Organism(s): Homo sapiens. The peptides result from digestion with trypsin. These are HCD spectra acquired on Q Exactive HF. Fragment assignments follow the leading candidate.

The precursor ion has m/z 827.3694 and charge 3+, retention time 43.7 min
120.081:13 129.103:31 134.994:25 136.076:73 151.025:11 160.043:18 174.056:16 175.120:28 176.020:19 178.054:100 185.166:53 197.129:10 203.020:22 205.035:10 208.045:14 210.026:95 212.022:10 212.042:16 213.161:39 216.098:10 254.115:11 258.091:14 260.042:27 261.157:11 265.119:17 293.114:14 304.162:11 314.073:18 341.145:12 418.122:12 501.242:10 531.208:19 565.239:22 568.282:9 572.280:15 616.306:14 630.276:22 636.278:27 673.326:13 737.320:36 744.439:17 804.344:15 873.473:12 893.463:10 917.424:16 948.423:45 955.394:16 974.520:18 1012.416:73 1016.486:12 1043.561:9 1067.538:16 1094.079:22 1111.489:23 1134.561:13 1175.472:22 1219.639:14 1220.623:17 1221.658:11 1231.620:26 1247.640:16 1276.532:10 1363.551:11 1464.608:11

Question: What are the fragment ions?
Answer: [(175.12, "y1"), (304.16, "y2"), (565.24, "y4"), (636.28, "y5"), (737.32, "y6"), (955.39, "y7"), (1012.42, "y8"), (1175.47, "y9"), (1276.53, "y10"), (1363.55, "y11"), (1464.61, "y12"), (213.16, "b2"), (804.34, "b7"), (917.42, "b8"), (1016.49, "b9"), (501.24, "y4-CH4SO"), (572.28, "y5-CH4SO"), (673.33, "y6-CH4SO"), (948.42, "y8-CH4SO"), (185.17, "a2"), (418.12, "internal-PC[+57.0215]C[+57.0215]"), (531.21, "internal-PC[+57.0215]C[+57.0215]I"), (630.28, "internal-PC[+57.0215]C[+57.0215]IV"), (136.08, "imm. Y")]

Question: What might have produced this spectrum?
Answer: LVSSPC[+57.0215]C[+57.0215]IVTSTYGW[+31.9898]TANM[+15.9949]ER [probable, 90%]

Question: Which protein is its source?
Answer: Heat shock protein HSP 90-beta (HSP90AB1, P08238), residues 584 to 604.

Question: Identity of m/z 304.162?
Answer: The signal at m/z 304.162 is annotated y2: the last 2 residues (ER), charge 1+.

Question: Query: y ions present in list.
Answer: y1, y2, y4, y5, y6, y7, y8, y9, y10, y11 and y12.